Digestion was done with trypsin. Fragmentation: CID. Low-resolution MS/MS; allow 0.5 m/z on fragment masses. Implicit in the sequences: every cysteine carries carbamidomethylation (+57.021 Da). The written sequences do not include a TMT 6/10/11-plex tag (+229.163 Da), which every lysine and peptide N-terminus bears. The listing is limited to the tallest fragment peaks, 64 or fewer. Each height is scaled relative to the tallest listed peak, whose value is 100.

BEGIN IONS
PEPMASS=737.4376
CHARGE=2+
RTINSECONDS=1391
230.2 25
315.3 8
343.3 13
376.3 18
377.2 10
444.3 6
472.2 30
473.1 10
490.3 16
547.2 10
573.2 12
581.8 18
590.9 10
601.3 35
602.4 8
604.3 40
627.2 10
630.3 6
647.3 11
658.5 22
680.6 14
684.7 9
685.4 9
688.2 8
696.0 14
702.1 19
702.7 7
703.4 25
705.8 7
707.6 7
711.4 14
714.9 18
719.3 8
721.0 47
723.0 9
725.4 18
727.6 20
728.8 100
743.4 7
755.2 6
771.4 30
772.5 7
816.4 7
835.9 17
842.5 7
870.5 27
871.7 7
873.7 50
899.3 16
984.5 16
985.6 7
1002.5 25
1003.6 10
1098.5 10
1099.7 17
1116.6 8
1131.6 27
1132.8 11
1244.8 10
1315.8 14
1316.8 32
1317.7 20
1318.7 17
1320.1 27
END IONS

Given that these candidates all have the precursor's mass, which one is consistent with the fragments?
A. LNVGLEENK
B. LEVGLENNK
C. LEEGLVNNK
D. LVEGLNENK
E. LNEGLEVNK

The answer is C. Matched b and y ions: 6 for A, 10 for B, 16 for C, 6 for D and 7 for E.

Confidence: 99%
Fragment ions:
ion	m/z
y1	376.3
y2	490.3
y3	604.3
y4	703.4
y5	816.4
y6	873.7
y7	1002.5
y8	1131.6
b1	343.3
b2	472.2
b3	601.3
b5	771.4
b6	870.5
b7	984.5
b8	1098.5
a1	315.3
a2	444.3
a3	573.2
a4	630.3
a5	743.4
a6	842.5
p-H2O(2+)	728.8
b2 iso1	473.1
b3 iso1	602.4
b5 iso1	772.5
y7 iso1	1003.6
y8 iso1	1132.8